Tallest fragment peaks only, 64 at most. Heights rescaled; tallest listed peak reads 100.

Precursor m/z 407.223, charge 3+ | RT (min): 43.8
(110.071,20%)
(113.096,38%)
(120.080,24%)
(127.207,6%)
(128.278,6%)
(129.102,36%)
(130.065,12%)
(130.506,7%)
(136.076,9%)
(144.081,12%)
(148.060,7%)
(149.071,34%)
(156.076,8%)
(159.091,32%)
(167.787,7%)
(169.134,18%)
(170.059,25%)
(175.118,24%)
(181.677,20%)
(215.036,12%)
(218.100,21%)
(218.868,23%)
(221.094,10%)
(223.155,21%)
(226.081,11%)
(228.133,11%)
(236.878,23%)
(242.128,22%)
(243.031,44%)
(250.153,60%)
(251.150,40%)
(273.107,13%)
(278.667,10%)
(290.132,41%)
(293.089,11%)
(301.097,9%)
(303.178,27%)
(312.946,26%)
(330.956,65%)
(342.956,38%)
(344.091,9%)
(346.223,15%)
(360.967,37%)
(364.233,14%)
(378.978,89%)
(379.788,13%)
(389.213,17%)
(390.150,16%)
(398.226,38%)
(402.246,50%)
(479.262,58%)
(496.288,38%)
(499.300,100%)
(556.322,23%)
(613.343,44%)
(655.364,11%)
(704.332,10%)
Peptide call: HLLDQGGPVQR
Certainty: 99%
Mods: none; Calculated mass: 1218.6469 Da; Backbone bonds with an ion: 9 of 10; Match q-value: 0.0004; Precursor neutral mass: 1218.647 Da; Residues the ladder does not order: H1-L2
Peak labels: {"immonium H": 110.071, "y1": 175.118, "a2": 223.155, "y4^2+": 250.153, "b2": 251.150, "y5^2+": 278.667, "y2": 303.178, "b3-H2O": 346.223, "b3": 364.233, "y3": 402.246, "b4": 479.262, "y4": 499.300, "y5": 556.322, "y6": 613.343, "b7-NH3": 704.332}

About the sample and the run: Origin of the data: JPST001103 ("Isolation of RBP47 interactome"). The sample under study is from Arabidopsis thaliana. Sample details: material: leaf; extract: anti-GFP immunoprecipitate, on-bead tryptic digest. The sample was digested using trypsin. The data come from LTQ Orbitrap.